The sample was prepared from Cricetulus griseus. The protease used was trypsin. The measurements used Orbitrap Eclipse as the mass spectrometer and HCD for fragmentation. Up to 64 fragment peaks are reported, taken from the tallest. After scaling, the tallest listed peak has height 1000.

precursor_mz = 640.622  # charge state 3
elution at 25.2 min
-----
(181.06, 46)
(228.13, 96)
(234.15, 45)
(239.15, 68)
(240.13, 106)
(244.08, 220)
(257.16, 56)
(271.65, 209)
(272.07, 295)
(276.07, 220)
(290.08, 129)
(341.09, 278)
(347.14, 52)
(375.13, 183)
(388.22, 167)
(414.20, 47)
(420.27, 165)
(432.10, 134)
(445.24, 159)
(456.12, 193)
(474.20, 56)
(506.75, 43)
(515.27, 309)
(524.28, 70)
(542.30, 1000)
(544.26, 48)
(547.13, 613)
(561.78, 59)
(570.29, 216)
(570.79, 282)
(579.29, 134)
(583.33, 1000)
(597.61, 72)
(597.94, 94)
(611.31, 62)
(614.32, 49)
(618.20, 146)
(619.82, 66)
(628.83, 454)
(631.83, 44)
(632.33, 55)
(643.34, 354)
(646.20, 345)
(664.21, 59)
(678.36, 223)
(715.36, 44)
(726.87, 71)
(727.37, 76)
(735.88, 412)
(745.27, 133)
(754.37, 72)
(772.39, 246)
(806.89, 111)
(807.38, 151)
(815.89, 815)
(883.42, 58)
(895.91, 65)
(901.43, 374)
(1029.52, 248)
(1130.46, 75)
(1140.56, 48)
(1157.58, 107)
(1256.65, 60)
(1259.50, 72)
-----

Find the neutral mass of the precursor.
Mass (neutral) 1918.844 Da, computed as (m/z − 1.00728) × 3.

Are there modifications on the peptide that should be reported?
Yes. To be listed: carbamidomethylation on C2 and carbamidomethylation on C3.

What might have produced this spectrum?
EC[Carbamidomethyl]C[Carbamidomethyl]DVVQKEETPGPGSK
Conf.: confident, 99%

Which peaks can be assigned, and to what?
internal VQ 228.13, y2 234.15, internal QK 257.16, y6 2+ 271.65, b2-H2O 272.07, internal C[Carbamidomethyl]D 276.07, b2 290.08, internal C[Carbamidomethyl]DV 375.13, y4 388.22, b3-H2O 432.10, y5 445.24, internal C[Carbamidomethyl]DVV 474.20, y10-NH3 2+ 506.75, y10 2+ 515.27, y6-H2O 524.28, y6 542.30, y15 3+ 544.26, b4-H2O 547.13, y11-H2O 2+ 570.29, y11-NH3 2+ 570.79, y11 2+ 579.29, y16 3+ 597.61, y16 3+ isotope 597.94, y12-H2O 2+ 619.82, y12 2+ 628.83, y7 643.34, b5-H2O 646.20, b5 664.21, y13 2+ 678.36, y14-H2O 2+ 726.87, y14-NH3 2+ 727.37, y14 2+ 735.88, b6-H2O 745.27, y8-H2O 754.37, y8 772.39, y15-H2O 2+ 806.89, y15-NH3 2+ 807.38, y15 2+ 815.89, y9-H2O 883.42, y16 2+ 895.91, y9 901.43, y10 1029.52, b9-H2O 1130.46, y11-NH3 1140.56, y11 1157.58, y12 1256.65, b10-H2O 1259.50